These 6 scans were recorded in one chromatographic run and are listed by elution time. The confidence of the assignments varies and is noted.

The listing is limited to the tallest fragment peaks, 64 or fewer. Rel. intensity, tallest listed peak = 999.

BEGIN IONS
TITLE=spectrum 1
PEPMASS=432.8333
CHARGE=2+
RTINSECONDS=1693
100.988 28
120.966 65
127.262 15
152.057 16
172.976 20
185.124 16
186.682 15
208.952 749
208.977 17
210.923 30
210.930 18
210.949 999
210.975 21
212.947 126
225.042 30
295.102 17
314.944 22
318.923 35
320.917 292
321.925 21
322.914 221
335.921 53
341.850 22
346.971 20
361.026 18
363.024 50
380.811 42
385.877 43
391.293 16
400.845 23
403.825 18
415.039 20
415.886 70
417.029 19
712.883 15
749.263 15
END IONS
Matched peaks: no ion series assigned
Potential peptides: none found

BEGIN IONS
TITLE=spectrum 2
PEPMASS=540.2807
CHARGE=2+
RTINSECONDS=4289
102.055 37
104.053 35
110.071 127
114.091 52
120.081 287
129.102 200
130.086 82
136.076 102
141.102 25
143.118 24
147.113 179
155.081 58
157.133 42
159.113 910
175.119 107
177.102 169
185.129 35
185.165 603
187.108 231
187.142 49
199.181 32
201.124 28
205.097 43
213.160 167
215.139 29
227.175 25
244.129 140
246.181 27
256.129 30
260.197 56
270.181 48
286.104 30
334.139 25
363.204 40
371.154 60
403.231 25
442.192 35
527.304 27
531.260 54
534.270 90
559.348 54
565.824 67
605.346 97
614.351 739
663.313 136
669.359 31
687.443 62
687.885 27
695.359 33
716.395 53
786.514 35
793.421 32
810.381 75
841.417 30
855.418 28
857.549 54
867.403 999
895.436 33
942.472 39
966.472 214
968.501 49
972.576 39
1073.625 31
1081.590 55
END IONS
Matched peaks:
Imm-E	102.055
Imm-M	104.053
Imm-F	120.081
y1+	175.119
a2+	185.165
b2+	213.160
b3+	270.181
internal GFE	334.139
y3+	403.231
y4+	534.270
y5+	663.313
y6+	810.381
y7+	867.403
y8+	966.472
Potential peptides: {"LVGFEMVER": "90%", "LVGFEMIDR": "5%"}
Different peptides fit this precursor.
Modified residues: none | Elemental formula: C48H78N12O14S | Precursor mass error: -1.2 ppm
Likely co-fragmented peptide: SVGFPGTDAVKGELLK [z=3] - y1+ 147.113, b2+ 187.108, b3+ 244.129, y2+ 260.197, y5+ 559.348, y6+ 687.443, y7+ 786.514, y8+ 857.549, y9+ 972.576, y10+ 1073.625

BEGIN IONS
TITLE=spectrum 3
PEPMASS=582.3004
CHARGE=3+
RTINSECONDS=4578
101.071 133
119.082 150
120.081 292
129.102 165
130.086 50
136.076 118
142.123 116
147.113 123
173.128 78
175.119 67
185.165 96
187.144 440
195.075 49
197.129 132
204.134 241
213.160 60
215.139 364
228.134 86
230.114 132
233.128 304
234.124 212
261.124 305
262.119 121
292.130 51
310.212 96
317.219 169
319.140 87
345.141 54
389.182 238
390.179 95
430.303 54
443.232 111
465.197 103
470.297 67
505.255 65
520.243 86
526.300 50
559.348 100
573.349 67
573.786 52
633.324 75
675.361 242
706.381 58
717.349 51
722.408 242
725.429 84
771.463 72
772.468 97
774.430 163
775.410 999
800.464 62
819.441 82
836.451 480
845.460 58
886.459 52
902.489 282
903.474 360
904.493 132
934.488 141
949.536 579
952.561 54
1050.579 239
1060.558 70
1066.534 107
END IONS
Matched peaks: no ion series assigned
Potential peptides: not identified
Some peaks fit a peptide that may have been co-isolated: LTLNYEIIGK [z=2] - y1+ 147.113, y2+ 204.134, b2+ 215.139, y3+ 317.219, y4+ 430.303, y5+ 559.348, y6+ 722.408, y7+ 836.451, y8+ 949.536, y9+ 1050.579

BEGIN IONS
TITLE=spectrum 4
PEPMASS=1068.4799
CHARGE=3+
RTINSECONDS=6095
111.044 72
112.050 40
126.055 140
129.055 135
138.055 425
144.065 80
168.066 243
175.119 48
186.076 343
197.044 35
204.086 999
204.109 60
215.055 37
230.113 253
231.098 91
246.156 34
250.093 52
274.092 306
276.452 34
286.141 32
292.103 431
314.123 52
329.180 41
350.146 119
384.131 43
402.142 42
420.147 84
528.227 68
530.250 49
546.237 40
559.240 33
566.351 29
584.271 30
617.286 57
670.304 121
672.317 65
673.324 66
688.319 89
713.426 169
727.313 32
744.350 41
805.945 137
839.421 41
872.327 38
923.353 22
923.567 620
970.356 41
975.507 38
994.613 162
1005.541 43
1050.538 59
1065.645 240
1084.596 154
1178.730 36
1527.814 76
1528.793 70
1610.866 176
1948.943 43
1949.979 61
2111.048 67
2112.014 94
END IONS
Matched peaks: no ion series assigned
Potential peptides: unknown

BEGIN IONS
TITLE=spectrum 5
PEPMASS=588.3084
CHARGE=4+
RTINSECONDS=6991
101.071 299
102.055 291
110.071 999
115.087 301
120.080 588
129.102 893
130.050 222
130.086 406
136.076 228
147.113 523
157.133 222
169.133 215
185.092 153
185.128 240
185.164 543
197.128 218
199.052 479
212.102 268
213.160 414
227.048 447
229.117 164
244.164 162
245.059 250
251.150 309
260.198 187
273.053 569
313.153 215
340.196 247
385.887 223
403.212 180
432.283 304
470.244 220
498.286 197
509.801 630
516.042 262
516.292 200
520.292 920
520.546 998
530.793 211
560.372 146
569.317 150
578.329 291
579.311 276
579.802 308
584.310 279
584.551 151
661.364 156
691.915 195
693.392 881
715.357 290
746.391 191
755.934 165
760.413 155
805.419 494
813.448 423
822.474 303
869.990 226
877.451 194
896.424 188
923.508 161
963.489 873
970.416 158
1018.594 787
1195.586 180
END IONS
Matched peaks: no ion series assigned
Potential peptides: none found

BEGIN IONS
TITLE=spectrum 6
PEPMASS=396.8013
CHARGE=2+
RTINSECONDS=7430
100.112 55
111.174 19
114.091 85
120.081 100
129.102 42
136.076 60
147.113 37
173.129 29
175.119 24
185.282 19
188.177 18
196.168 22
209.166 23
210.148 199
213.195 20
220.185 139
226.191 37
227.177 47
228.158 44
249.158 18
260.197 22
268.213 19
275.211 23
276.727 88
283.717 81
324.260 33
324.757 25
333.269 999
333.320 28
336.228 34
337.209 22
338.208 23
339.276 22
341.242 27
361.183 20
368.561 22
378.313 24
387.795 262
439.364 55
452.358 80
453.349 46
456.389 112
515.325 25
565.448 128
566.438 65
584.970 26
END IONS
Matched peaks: no ion series assigned
Potential peptides: no confident match

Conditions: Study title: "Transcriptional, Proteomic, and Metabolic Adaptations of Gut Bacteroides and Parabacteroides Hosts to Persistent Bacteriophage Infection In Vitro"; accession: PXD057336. The study asks how gut Bacteroides and Parabacteroides hosts adapt to persistent phage infection (crAss-like and other phages), allowing phage and host to coexist. Four phage-host pairs were serially co-cultured with phage, or without phage as controls, for 5 days in FAB medium, with 4 biological replicates each. Cell pellets and culture supernatants were collected at mid-log phase on day 5 for proteomics. Proteolysis: trypsin. Spectra from Orbitrap Exploris 480, fragmentation method HCD.